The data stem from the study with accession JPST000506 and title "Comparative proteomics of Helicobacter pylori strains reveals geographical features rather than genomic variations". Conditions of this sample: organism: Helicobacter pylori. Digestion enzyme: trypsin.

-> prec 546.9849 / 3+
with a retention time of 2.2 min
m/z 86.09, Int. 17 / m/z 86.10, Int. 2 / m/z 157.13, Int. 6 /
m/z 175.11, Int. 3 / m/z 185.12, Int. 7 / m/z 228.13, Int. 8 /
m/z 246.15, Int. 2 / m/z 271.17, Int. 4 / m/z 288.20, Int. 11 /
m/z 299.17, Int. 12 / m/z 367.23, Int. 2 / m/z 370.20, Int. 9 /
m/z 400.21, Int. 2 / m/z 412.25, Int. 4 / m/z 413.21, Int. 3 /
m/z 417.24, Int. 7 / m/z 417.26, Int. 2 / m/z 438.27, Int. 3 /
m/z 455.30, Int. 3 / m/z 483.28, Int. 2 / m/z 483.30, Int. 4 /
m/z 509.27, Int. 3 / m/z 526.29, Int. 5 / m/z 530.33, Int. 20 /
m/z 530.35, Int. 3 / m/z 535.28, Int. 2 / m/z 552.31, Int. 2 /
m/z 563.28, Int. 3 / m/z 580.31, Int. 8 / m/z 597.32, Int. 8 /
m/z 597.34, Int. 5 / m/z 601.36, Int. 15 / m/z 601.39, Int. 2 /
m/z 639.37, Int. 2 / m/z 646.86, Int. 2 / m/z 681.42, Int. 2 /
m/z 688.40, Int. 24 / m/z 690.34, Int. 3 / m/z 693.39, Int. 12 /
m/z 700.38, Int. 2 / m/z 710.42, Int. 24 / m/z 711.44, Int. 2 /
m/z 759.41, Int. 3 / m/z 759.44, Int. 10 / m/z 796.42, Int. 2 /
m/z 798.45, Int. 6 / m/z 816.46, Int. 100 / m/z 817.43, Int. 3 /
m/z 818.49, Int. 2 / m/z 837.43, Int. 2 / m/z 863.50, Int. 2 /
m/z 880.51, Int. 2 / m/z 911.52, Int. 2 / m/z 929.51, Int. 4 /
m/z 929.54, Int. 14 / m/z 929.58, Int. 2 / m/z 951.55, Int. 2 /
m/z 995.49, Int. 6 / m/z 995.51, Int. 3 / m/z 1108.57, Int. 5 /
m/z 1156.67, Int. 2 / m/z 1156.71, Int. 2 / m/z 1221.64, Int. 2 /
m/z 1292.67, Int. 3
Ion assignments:
288.20 → y2+ +LR
417.24 → y3+ +E
530.33 → y4+ +L
601.36 → y5+ +A
688.40 → y6+ +S
759.44 → y7+ +A
816.46 → y8+ +G
929.54 → y9+ +L
1156.67 → y11+ +NL
370.20 → b4+
483.30 → b5+ +L
597.34 → b6+ +N
710.42 → b7+ +L
880.51 → b9+ +LG
951.55 → b10+ +A
400.21 → y3-NH3+
798.45 → y8-H2O+
911.52 → y9-H2O+
580.31 → b6-NH3+
693.39 → b7-NH3+
863.50 → b9-NH3+
455.30 → a5+
412.25 → int. LNAL
413.21 → int. NALN
86.09 → Imm-L/I
Top candidate: ALNALNLLGASALELR
Assignment confidence: 50%
Alternative assignments: ALNALNIIGASALELR (prob. 50%)
Neutral mass: 1637.933 Da